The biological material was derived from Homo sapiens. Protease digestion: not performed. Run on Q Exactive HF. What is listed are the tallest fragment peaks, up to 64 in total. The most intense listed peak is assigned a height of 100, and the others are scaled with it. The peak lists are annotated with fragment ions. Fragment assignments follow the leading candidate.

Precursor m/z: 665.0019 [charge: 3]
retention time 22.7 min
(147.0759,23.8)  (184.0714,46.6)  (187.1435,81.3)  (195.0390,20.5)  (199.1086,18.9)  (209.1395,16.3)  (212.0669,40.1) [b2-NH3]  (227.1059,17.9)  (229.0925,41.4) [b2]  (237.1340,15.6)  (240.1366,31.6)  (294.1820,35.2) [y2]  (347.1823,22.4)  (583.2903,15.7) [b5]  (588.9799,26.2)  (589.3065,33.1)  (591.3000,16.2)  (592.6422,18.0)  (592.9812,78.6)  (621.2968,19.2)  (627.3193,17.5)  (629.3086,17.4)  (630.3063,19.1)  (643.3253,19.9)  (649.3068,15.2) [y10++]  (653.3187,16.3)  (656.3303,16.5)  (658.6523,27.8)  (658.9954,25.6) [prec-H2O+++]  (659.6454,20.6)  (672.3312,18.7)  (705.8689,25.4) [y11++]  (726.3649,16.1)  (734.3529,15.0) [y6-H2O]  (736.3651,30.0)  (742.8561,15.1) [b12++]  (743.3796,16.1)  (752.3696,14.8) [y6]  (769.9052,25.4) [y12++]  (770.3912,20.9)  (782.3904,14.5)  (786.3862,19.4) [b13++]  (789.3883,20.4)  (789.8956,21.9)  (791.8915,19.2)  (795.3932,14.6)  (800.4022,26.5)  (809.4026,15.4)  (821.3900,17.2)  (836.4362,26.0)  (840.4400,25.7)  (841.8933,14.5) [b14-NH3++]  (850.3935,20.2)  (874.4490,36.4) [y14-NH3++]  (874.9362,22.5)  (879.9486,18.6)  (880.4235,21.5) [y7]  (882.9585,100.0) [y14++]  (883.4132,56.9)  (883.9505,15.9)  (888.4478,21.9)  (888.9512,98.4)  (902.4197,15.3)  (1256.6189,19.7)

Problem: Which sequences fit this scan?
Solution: NNPEKLNRFQQDSQKF
Reliability: 99%

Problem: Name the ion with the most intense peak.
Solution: Peak at m/z 882.9585, assigned y14++: the last 14 residues (PEKLNRFQQDSQKF), charge 2+.

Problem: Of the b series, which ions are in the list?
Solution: b2, b5, b12 and b13.

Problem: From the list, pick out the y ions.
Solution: y2, y6, y7, y10, y11, y12 and y14.